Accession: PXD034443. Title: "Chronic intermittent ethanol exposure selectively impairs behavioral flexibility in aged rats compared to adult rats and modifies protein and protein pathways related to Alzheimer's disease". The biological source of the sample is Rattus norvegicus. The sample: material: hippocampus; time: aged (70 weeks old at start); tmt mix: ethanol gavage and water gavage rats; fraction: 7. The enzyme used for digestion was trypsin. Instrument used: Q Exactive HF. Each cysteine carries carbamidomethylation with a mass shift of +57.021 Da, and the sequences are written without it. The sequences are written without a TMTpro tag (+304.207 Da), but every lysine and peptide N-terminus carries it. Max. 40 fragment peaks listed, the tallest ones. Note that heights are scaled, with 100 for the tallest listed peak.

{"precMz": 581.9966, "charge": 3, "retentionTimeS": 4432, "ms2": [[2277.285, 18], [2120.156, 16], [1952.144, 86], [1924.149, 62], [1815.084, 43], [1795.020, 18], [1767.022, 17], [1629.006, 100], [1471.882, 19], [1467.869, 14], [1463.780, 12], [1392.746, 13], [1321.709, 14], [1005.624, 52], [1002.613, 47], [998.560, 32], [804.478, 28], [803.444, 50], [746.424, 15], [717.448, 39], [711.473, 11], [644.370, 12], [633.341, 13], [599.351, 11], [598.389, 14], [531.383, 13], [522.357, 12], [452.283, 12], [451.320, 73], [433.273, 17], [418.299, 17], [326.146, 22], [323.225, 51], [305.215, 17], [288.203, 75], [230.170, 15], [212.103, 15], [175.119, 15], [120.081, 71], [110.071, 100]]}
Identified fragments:
mz,ion
175.12,y1
288.20,y2
633.34,y5
746.42,y6
803.44,y7
418.30,b1
531.38,b2
717.45,b4
804.48,b5
998.56,b7
110.07,imm. H
305.22,intact tag
Best candidate: LLADSHGLVMDLR (confident)
Error: +0.3 ppm
Matched intensity: 32%
Precursor neutral mass: 1742.968 Da
Residues the ladder does not order: A3-D4, V9-D11